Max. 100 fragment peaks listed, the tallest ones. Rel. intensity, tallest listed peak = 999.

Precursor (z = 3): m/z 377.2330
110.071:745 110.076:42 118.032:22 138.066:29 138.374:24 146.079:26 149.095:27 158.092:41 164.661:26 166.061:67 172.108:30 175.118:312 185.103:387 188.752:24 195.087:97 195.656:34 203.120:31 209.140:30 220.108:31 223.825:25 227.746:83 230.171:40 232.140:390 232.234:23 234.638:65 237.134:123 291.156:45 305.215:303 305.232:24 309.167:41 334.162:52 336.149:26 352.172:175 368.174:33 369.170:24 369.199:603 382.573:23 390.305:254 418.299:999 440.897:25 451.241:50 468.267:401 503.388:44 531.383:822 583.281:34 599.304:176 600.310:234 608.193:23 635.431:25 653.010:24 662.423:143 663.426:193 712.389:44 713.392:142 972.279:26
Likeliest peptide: (tmtpro)-LLMVHGR, very strong
Mods: a TMTpro tag on the N-terminus
Calculated monoisotopic mass: 1128.6762 Da
Mass error: +0.8 ppm
Matched intensity: 80%
Residues the ladder does not order: none
Fragment assignments:
110.071,Imm-H
158.092,y1-NH3
175.118,y1
185.103,y3²⁺
195.087,int. HG
209.140,int. VH-CO
232.140,y2
234.638,y4²⁺
237.134,int. VH
305.215,tag ion
352.172,y3-NH3
368.174,int. MVH
369.199,y3
390.305,a1
418.299,b1
451.241,y4-NH3
468.267,y4
503.388,a2
531.383,b2
599.304,y5
662.423,b3
712.389,y6

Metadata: The sample material stems from Homo sapiens. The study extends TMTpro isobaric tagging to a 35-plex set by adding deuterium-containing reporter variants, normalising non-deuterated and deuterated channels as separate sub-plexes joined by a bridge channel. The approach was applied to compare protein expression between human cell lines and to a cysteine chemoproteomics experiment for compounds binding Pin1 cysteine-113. Sample conditions: material: cells. Protein cleavage by trypsin. The technique used to fragment the peptides was HCD.